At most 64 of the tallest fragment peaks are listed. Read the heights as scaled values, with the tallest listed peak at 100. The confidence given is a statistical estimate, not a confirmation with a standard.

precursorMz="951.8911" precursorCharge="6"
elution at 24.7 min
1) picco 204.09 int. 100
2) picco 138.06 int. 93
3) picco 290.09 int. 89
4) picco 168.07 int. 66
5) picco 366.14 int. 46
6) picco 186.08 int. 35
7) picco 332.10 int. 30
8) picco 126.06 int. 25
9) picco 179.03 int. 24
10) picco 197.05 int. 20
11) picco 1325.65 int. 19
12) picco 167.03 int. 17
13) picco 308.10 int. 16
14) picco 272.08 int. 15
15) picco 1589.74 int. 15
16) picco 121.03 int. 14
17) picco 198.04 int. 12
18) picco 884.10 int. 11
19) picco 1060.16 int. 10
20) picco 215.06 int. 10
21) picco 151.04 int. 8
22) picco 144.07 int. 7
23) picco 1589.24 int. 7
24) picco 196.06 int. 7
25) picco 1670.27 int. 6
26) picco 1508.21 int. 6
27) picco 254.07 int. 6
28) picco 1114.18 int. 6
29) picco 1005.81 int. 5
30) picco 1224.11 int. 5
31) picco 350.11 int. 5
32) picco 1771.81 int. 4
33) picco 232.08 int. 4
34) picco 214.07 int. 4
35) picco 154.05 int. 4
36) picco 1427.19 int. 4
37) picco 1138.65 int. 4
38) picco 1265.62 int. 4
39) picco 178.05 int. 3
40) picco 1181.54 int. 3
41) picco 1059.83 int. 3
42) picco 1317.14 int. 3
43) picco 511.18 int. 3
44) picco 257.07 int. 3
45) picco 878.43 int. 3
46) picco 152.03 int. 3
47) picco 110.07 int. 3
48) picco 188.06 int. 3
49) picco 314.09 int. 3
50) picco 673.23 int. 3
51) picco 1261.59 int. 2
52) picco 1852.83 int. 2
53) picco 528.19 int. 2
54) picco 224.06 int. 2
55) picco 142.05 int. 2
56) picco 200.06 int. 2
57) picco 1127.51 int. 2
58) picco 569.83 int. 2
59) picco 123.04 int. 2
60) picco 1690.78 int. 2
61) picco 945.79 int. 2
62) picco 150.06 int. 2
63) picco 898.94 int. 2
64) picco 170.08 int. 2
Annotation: nothing assigned
Best match: unidentified

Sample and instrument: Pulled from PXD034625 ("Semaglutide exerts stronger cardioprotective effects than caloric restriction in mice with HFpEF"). The specimen is from Mus musculus. Sample details: material: blood plasma. Protease used: trypsin. How were the ions fragmented? By HCD.